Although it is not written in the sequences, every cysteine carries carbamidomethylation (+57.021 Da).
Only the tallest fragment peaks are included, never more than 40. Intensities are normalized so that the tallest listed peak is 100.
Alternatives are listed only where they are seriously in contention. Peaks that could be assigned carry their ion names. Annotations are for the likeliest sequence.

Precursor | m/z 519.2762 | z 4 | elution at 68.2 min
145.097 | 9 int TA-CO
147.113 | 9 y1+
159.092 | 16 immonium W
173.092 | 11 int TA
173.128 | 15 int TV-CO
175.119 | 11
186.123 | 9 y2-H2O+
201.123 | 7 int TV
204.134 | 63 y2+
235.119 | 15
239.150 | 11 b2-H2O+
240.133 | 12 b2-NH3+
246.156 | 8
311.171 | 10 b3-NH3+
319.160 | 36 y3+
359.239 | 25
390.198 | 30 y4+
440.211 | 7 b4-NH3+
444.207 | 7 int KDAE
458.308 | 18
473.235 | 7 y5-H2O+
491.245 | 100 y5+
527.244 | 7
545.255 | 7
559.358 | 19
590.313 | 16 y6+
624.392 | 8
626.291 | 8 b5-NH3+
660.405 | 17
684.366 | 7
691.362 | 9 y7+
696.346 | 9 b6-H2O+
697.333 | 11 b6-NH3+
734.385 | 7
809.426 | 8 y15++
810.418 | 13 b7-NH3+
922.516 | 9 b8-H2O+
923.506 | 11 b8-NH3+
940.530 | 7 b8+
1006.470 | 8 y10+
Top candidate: QKAEWALLKDAETVTADGK (prob. 99%)
PTMs: none
Mass error: +0.7 ppm
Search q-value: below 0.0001
Source protein: Phosphoenolpyruvate-protein phosphotransferase (ptsI, P45595)
Location: 251-269
Precursor neutral mass: 2073.076 Da
Order not fixed by the main ion series: Q1-E4, W5-L8, D10-E12
Further peaks fit a co-eluting peptide: SKPHVNIGTIGHVDHGKTTLTAAITTVLAR, 6+, precursor 518.96. Ions: y1+ 175.119, y2+ 246.156, y3+ 359.239, y4+ 458.308, y5+ 559.358, y6+ 660.405

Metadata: The biological source of the sample is Streptococcus mutans serotype C. Recorded for this sample: material: cytoplasmic membrane; medium: Terleckyj defined medium; genotype: srtA deletion. The protease used was trypsin. Which instrument? Q Exactive HF.